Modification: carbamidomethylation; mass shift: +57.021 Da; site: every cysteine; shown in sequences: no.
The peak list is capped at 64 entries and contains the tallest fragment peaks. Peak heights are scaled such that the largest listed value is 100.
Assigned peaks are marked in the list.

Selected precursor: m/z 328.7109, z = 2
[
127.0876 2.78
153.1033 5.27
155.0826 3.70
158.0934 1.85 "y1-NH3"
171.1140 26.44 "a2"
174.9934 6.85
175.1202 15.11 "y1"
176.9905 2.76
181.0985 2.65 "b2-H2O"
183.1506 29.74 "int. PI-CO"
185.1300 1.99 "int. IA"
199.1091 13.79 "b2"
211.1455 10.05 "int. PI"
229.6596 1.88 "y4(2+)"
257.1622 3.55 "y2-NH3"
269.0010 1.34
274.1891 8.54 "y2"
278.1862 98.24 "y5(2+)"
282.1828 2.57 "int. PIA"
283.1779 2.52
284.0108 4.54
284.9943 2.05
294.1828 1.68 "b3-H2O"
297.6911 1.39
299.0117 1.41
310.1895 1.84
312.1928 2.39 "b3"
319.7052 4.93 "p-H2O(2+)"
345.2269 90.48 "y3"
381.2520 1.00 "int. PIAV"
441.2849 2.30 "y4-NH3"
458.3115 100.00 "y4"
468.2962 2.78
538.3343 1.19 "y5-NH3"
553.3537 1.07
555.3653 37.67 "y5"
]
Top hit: TPIAVR (prob. 50%) or TPLAVR (prob. 50%)
Mass alone cannot separate the I and L versions.
Observed mass: 655.407 Da

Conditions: Species sampled: Homo sapiens. The protein sample was treated with trypsin for digestion. Fragmentation type: HCD.